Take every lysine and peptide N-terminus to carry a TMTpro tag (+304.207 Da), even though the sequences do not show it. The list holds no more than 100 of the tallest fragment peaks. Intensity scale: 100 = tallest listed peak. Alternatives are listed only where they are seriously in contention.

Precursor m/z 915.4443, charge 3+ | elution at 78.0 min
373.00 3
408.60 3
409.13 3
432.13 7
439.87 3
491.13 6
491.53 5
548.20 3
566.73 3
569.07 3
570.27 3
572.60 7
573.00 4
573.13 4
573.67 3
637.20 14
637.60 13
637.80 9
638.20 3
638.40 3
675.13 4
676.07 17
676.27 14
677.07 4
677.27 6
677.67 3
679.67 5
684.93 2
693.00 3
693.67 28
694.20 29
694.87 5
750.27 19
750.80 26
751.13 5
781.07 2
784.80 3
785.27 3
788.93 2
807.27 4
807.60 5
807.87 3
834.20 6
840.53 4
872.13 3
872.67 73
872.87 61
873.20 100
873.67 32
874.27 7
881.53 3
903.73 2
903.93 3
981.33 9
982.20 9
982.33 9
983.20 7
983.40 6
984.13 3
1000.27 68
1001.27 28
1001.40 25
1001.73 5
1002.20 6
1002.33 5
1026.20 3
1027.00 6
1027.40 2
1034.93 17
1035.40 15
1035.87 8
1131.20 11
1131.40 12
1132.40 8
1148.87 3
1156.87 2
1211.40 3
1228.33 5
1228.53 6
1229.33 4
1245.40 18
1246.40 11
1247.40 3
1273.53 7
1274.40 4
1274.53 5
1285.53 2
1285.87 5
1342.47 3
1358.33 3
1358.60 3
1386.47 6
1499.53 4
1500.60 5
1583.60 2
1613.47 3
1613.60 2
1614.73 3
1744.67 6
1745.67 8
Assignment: DQQSAFYEILNMPN[Deamidated]LNEEQR (fair) / DQQSAFYEILNMPNLN[Deamidated]EEQR (speculative)
Localization is not certain.
Explained peaks under the best match:
mz,ion
432.13,y3
675.13,y5
1000.27,y8
1131.40,y9
1245.40,y10
679.67,y11^2
1034.93,y17^2
548.20,b2
676.07,b3
834.20,b5
981.33,b6
1273.53,b8
637.20,b8^2
1386.47,b9
693.67,b9^2
1499.53,b10
750.80,b10^2
1613.60,b11
1744.67,b12
873.20,b12^2
1001.27,y8 isotope
1132.40,y9 isotope
1246.40,y10 isotope
1274.40,b8 isotope

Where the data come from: The analysed material came from Homo sapiens. Protein digestion was performed with trypsin. MS instrument: Orbitrap Fusion Lumos | fragmentation: CID. Expect fragment mass errors of up to 0.5 m/z.